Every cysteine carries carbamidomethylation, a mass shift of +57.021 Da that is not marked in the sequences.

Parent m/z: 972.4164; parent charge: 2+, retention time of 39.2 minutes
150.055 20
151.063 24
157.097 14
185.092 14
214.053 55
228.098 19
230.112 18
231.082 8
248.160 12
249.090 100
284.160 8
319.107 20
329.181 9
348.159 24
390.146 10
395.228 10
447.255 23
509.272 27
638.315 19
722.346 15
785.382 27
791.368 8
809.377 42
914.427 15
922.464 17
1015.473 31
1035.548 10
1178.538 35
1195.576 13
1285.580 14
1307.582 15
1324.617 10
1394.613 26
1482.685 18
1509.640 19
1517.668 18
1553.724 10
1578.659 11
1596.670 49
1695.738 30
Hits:
- TM[Oxidation]VSDSEYTEFENFTK: very strong
Precursor error: +2.1 ppm; Share of listed intensity explained: 55%; Cleavages seen: 13 of 15; Order not shown by the fragments: T1-M2, T15-K16
Marked peaks:
- 185.092: b2-64
- 231.082: b2-18
- 248.160: y2
- 249.090: b2
- 284.160: b3-64
- 348.159: b3
- 395.228: y3
- 509.272: y4
- 638.315: y5
- 785.382: y6
- 914.427: y7
- 1015.473: y8
- 1178.538: y9
- 1307.582: y10
- 1394.613: y11
- 1509.640: y12
- 1578.659: y13-18
- 1596.670: y13
- 1695.738: y14

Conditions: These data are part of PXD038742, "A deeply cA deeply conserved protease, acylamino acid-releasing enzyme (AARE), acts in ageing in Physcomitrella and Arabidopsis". Experimental condition: organism: Physcomitrella patens. Digestion was done with trypsin. The instrument was Q Exactive.